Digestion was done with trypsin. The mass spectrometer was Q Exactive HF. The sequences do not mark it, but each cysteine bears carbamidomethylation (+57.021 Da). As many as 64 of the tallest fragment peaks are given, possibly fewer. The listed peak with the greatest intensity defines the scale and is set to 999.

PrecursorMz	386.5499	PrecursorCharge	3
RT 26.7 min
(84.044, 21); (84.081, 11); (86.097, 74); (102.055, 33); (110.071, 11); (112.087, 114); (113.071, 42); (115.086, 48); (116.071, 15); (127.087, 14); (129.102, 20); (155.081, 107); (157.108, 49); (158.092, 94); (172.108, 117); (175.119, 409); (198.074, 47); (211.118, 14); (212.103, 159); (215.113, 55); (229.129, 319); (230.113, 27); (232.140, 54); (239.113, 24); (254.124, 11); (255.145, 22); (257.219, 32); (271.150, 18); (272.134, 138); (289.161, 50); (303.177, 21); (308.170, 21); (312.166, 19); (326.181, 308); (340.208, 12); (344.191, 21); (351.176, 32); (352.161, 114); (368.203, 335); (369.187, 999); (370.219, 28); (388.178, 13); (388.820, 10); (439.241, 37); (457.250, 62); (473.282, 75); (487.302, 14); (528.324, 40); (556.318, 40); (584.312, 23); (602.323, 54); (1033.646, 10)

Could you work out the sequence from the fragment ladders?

A precursor at m/z 386.5499 with charge 3+ means a neutral mass of 1156.628 Da.

y series read C-terminus first; origin at water plus a proton (19.018):
y1 175.119: +156.101 = R
y2 303.177: +128.058 = Q
y4 473.282: +170.105 = a gap that could be A + V, or G + L/I
y5 602.323: +129.041 = E
Last y ion to whole peptide (MH+): 555.31 = an unassigned stretch

b ions: N-terminus first, starting mass one proton (1.007):
b2 271.150: +270.143 = a gap that could be N + R
b3 370.219: +99.069 = V
b4 457.250: +87.031 = S
b5 556.318: +99.068 = V

Result: <270.143>VSVE<170.105>QR, incomplete where a mass is shown.

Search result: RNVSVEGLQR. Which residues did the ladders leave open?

270.143: RN, 270.144 by calculation
170.105: GL, 170.106 by calculation
The whole peptide comes to 1156.631 Da, against 1156.628 measured.

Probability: 0.99
Peak identities: 84.04 is immonium E-H2O | 86.10 is immonium L/I | 102.06 is immonium E | 112.09 is immonium R-NH3 | 157.11 is y1-H2O | 158.09 is y1-NH3 | 175.12 is y1 | 229.13 is b4++ | 254.12 is b2-NH3 | 271.15 is b2 | 303.18 is y2 | 370.22 is b3 | 439.24 is b4-H2O | 457.25 is b4 | 473.28 is y4 | 528.32 is a5 | 556.32 is b5 | 584.31 is y5-H2O | 602.32 is y5